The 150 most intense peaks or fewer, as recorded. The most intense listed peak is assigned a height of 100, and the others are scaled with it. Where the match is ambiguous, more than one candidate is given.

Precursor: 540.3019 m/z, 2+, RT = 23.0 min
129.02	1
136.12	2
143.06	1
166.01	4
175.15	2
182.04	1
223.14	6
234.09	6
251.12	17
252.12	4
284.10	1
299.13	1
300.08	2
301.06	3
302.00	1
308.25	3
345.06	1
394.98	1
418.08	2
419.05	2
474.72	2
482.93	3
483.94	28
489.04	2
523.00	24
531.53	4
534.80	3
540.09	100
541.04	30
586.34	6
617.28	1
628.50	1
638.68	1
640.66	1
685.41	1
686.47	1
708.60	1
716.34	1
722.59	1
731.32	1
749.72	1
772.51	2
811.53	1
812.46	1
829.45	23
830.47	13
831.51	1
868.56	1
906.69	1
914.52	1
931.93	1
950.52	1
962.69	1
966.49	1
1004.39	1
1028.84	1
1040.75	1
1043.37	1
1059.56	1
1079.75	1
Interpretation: LHGSVPNLSR (confidence 99%)
Modifications: none
Chemical formula: C46H78N16O14
Matched intensity: 36%
Cleavages seen: 6 of 9
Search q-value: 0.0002
Protein: Oxysterol-binding protein (Osbpl7, A2A716)
Position in protein: 264-273
Species: Mus musculus
Precursor neutral mass: 1078.589 Da
Fragment ions: y9++ 483.94, y8 829.45, b2 251.12, y8 M+1 830.47, b2-NH3 234.09, y5 586.34, a2 223.14, prec-H2O++ 531.53, b3 308.25, y7 772.51, y1 175.15, y9-H2O++ 474.72, y6 685.41, y9 966.49, y8-NH3 812.46

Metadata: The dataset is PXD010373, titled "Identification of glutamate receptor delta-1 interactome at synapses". The sample was taken from Mus musculus. Conditions of this sample: strain: Swiss; material: brain synaptic membrane fraction; time: postnatal day 15; extract: immunoprecipitation, on-bead tryptic digest. Cleavage enzyme: trypsin. Note that the data were acquired on Orbitrap Fusion Lumos with HCD fragmentation. Fragment masses are of low resolution, good to about 0.5 m/z.